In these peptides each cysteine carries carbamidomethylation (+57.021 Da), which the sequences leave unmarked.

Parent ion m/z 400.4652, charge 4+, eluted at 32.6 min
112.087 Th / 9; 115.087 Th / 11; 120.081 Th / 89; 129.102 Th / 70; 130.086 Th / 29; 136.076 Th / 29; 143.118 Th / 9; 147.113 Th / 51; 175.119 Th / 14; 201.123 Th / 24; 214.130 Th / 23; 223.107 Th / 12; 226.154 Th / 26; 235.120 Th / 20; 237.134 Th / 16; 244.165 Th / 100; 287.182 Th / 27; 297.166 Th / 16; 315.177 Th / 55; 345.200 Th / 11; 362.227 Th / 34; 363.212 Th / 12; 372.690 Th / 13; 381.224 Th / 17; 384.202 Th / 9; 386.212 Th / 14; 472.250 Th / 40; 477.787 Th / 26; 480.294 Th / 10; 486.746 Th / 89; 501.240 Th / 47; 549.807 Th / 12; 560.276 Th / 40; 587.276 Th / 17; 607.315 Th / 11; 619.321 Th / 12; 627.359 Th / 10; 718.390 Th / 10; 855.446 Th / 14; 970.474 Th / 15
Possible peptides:
1. RGTADSRIN(deam)FVHPK [fairly confident]
Monoisotopic mass: 1597.8325 Da | Error: -0.5 ppm | Matched intensity: 78% | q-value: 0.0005
Marked peaks: 147.113 = y1 | 244.165 = y2 | 381.224 = y3 | 480.294 = y4 | 627.359 = y5 | 549.807 = y9²⁺ | 607.315 = y10²⁺ | 214.130 = b2 | 315.177 = b3 | 386.212 = b4 | 501.240 = b5 | 372.690 = b7²⁺ | 486.746 = b9²⁺ | 560.276 = b10²⁺ | 129.102 = y1-H2O | 130.086 = y1-NH3 | 226.154 = y2-H2O | 363.212 = y3-H2O | 297.166 = b3-H2O | 287.182 = a3 | 235.120 = internal HP | 237.134 = internal VH | 384.202 = internal FVH | 472.250 = internal DSRI | 112.087 = Imm-R-NH3 | 120.081 = Imm-F

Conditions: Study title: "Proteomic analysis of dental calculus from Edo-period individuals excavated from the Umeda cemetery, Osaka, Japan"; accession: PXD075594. Conditions of this sample: organism: Homo sapiens; material: dental calculus (archaeological). The digest was prepared with trypsin. The fragmentation method was HCD, and the measurements were made on Q Exactive Plus.